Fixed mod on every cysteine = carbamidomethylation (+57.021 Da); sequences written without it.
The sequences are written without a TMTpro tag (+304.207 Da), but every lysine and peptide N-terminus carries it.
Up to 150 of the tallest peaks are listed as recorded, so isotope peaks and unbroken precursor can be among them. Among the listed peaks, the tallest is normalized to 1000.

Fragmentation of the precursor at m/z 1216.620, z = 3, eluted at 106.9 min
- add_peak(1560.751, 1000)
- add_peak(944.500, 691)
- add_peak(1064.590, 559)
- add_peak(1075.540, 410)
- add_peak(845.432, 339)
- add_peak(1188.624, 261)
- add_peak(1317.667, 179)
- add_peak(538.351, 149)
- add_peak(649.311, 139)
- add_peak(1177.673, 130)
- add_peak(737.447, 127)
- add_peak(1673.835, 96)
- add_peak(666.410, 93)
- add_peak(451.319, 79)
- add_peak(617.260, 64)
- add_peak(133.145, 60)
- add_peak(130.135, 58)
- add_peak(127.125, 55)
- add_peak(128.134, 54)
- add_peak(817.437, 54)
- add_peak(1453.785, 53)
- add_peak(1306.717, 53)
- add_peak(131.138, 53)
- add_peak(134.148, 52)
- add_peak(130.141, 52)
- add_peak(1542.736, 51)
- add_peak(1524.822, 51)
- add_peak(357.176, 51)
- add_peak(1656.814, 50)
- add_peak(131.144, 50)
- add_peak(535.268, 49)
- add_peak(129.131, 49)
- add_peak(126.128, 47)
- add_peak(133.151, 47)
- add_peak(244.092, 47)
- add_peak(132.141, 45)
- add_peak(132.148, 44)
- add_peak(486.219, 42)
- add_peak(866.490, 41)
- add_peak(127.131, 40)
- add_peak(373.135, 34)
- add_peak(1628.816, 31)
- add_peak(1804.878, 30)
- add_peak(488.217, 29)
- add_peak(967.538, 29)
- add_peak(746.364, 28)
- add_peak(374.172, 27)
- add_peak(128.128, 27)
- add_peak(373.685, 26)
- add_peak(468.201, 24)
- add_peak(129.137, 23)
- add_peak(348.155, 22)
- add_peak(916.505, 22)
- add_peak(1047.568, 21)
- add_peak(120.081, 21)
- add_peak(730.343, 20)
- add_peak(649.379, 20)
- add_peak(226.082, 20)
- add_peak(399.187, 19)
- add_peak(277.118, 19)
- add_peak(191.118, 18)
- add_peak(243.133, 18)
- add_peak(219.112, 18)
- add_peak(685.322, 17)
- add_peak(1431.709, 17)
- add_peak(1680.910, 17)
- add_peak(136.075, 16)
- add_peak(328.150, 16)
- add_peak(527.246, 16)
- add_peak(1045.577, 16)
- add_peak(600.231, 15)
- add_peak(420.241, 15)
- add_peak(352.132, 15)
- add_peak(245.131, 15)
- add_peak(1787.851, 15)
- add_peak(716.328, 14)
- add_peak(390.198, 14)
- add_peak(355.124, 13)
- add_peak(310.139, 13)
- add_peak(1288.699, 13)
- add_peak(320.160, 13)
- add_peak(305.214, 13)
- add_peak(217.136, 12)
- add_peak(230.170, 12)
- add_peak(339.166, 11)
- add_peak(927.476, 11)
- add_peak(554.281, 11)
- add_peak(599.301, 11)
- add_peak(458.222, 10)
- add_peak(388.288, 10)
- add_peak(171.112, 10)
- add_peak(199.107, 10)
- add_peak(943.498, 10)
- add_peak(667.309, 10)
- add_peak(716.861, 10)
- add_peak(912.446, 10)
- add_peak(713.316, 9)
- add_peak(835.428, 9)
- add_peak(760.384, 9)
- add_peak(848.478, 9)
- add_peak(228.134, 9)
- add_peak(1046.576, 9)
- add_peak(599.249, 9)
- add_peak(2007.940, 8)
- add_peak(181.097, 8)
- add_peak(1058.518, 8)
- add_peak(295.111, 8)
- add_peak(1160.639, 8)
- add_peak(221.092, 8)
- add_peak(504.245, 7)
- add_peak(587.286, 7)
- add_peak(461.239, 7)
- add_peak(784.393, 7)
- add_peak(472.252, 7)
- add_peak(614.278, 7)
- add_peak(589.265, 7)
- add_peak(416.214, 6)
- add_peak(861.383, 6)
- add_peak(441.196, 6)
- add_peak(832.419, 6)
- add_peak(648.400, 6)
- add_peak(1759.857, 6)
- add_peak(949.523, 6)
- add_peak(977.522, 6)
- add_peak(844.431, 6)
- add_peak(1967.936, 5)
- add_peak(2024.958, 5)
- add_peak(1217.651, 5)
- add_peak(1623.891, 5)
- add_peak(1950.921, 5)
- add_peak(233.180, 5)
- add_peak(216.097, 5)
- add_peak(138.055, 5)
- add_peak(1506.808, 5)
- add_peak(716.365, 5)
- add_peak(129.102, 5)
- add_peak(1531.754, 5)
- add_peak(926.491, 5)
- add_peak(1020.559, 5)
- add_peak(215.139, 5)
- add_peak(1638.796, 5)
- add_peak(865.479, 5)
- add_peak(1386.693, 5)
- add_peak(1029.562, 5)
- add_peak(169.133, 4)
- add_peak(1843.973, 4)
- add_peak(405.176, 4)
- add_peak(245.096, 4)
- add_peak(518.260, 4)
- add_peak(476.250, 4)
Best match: DDNPVVMLENELMYGVAFELPTEAQSK, 99%
Mods: only the fixed ones; Share of listed intensity explained: 92%; Cleavages seen: 26 of 26; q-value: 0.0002; Source protein: Pyruvate dehydrogenase E1 component subunit beta, mitochondrial (Pdhb, P49432); Organism: Rattus norvegicus; Observed mass: 3646.838 Da
Peak labels: b(11)+ (1560.75), b(6)+ (944.50), y(7)+ (1064.59), b(7)+ (1075.54), b(5)+ (845.43), b(8)+ (1188.62), b(9)+ (1317.67), y(2)+ (538.35), b(3)+ (649.31), y(8)+ (1177.67), y(4)+ (737.45), b(12)+ (1673.84), y(3)+ (666.41), y(1)+ (451.32), reporter ion (133.15), reporter ion (130.14), reporter ion (127.13), reporter ion (128.13), a(5)+ (817.44), y(10)+ (1453.79), y(9)+ (1306.72), reporter ion (131.14), reporter ion (134.15), reporter ion (130.14), b(11)-H2O+ (1542.74), y(11)+ (1524.82), int. LEN (357.18), b(12)-NH3+ (1656.81), reporter ion (131.14), b(2)+ (535.27), reporter ion (129.13), reporter ion (126.13), reporter ion (133.15), int. EN (244.09), reporter ion (132.14), reporter ion (132.15), int. LENE (486.22), y(5)+ (866.49), reporter ion (127.13), int. ENE (373.14), b(13)+ (1804.88), int. MLEN (488.22), y(6)+ (967.54), b(4)+ (746.36), int. MLE (374.17), reporter ion (128.13), reporter ion (129.14), int. AFE (348.16), a(6)+ (916.51), y(7)-NH3+ (1047.57), immonium F (120.08), y(3)-NH3+ (649.38), int. EN-H2O (226.08), int. PTEA (399.19), int. FE (277.12), int. AF-CO (191.12), int. LE (243.13), int. AF (219.11), b(10)+ (1431.71), y(13)+ (1680.91), immonium Y (136.08), int. PTE (328.15), int. PTEAQ (527.25), b(1)+ (420.24), int. MYG (352.13), int. ML (245.13), b(13)-NH3+ (1787.85), int. ENE-H2O (355.12), int. PTE-H2O (310.14), y(9)-H2O+ (1288.70), int. YGV (320.16), tag ion (305.21), int. ML-CO (217.14), int. LEN-H2O (339.17), b(6)-NH3+ (927.48), int. VA (171.11), int. PT (199.11), y(5)-H2O+ (848.48), int. GVA (228.13), b(15)-NH3+ (2007.94), int. PT-H2O (181.10), b(7)-NH3+ (1058.52), int. MY (295.11), y(8)-NH3+ (1160.64), int. YG (221.09), int. AFEL (461.24), int. PTEAQS (614.28), y(3)-H2O+ (648.40), y(6)-H2O+ (949.52), b(14)+ (1967.94), b(15)+ (2024.96), y(12)+ (1623.89), b(14)-NH3+ (1950.92), int. QS (216.10), y(11)-H2O+ (1506.81), b(6)-H2O+ (926.49), int. LE-CO (215.14), y(14)+ (1843.97), int. EN isotope (245.10)

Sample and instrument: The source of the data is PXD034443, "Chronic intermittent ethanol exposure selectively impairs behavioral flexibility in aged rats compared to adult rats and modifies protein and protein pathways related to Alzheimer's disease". The sample originates from Rattus norvegicus. Sample conditions: material: hippocampus; time: young adult (8 weeks old at start); tmt mix: ethanol gavage and water gavage rats; fraction: 21. Protein digestion was performed with trypsin. The mass spectrometer was Q Exactive HF.